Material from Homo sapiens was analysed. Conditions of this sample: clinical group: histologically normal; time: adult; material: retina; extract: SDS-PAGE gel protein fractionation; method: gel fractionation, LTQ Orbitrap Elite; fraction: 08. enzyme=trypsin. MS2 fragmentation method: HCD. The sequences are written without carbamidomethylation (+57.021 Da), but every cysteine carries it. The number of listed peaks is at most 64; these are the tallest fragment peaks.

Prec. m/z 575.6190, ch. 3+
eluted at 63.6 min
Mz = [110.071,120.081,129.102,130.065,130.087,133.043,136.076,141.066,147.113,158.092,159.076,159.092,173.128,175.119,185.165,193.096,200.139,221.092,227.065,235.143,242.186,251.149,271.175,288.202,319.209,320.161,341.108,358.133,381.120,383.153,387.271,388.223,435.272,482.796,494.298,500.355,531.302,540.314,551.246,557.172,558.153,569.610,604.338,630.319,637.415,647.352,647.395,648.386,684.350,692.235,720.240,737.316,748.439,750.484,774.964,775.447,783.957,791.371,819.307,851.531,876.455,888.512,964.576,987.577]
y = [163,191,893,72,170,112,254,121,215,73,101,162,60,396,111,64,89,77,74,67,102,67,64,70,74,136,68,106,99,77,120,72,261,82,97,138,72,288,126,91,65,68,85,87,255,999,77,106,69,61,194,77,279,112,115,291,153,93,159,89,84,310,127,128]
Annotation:
120.08  immonium F
133.04  immonium C(cam)
136.08  immonium Y
158.09  y1-NH3
175.12  y1
193.10  int(GY-CO)
221.09  int(GY)
227.07  b2-NH3
242.19  int(LK)
271.18  y2-NH3
288.20  y2
341.11  b4-NH3
358.13  b4
381.12  int(CGY)
388.22  y6++
435.27  y3
494.30  y8++
557.17  b6-H2O
558.15  b6-NH3
569.61  precursor-H2O+++
604.34  y10++
630.32  y5-NH3
647.35  y5
684.35  y11++
720.24  b7-H2O
775.45  y6
819.31  b8-H2O
888.51  y7
987.58  y8
What it could be:
- QN[Deamidated]GGCGYVLKPDFLR | 0.99
Modifications: deamidation on N2
Chemical formula: C76H117N21O23S
Theoretical neutral mass: 1723.8352 Da
Precursor mass error: -0.0 ppm
Backbone bonds with an ion: 9 of 14
Neutral mass: 1723.835 Da
Order not shown by the fragments: Q1-G4, G6-Y7, P11-D12